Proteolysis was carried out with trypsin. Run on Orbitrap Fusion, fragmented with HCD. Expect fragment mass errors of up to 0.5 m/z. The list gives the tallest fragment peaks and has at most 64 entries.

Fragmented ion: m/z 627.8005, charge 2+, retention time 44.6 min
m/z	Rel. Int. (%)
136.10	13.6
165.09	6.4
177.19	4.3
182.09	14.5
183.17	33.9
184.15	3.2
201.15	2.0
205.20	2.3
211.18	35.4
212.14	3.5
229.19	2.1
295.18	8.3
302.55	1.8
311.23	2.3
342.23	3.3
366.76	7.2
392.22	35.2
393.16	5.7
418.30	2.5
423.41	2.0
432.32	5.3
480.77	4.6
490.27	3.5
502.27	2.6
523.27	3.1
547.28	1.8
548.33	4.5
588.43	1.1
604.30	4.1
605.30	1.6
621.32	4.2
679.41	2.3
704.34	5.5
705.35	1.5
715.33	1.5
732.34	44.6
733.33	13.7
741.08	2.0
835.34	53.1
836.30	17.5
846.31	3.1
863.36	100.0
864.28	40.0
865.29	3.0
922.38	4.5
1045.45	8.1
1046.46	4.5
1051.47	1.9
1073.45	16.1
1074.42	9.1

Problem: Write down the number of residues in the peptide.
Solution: 11 amino acid residues.

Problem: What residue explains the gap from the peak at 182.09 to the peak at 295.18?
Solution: The step is 113.09; leucine or isoleucine (L/I) has residue mass 113.08 and matches it.

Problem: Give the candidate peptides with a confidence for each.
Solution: RGFEGGQMPLY
Confidence in the match: high, 99%

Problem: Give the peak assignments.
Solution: immonium Y 136.10 | y1-NH3 165.09 | y1 182.09 | y2 295.18 | b7²⁺ 366.76 | y3 392.22 | y3+i 393.16 | b9²⁺ 480.77 | b4 490.27 | y4 523.27 | b5 547.28 | b6 604.30 | b6+i 605.30 | a7 704.34 | b7-NH3 715.33 | b7 732.34 | b7+i 733.33 | a8 835.34 | b8-NH3 846.31 | b8 863.36 | b8+i 864.28 | a10 1045.45 | b10 1073.45 | b10+i 1074.42